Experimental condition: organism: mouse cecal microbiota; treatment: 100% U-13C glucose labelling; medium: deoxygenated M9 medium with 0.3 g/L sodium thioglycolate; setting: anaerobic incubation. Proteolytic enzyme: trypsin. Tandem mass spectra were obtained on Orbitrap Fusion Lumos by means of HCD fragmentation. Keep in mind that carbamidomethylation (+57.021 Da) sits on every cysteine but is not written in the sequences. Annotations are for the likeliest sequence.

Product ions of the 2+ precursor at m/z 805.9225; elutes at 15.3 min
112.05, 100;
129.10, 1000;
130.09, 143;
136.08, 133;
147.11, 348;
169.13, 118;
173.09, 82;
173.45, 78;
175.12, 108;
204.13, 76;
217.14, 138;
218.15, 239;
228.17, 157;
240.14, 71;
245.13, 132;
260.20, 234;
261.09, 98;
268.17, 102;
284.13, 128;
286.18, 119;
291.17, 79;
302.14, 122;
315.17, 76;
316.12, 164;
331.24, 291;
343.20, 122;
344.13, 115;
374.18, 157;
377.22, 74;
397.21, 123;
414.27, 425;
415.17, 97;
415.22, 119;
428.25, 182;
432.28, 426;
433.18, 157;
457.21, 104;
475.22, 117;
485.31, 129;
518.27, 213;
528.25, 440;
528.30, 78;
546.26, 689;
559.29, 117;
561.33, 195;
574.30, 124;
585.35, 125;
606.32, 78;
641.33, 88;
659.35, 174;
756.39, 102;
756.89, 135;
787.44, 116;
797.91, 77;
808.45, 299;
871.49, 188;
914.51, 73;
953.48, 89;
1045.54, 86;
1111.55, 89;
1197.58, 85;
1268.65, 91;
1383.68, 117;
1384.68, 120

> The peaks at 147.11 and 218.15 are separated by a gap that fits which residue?
The observed gap, 71.04, agrees with the residue mass of alanine (A), 71.04.

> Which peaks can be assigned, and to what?
| m/z | ion |
|---|---|
| 129.10 | y1-H2O |
| 414.27 | y4 |
| 147.11 | y1 |
| 218.15 | y2 |
| 871.49 | y9 |
| 316.12 | int. EGE |
| 228.17 | b2 |
| 130.09 | y1-NH3 |
| 756.89 | y15^2+i |
| 485.31 | y5 |
| 343.20 | b3 |
| 1384.68 | y14+i |
| 1383.68 | y14 |
| 756.39 | y15^2 |
| 268.17 | int. APV |
| 1268.65 | y13 |
| 1197.58 | b12 |
| 606.32 | y12^2 |

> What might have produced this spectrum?
VKN[Deamidated]GPNEGESLAPVAK
Chance of being right: 0.99

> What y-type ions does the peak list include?
y1, y2, y4, y5, y9, y12, y13, y14 and y15.

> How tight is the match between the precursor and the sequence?
The calculated m/z is 805.9229, so the error is -0.4 ppm.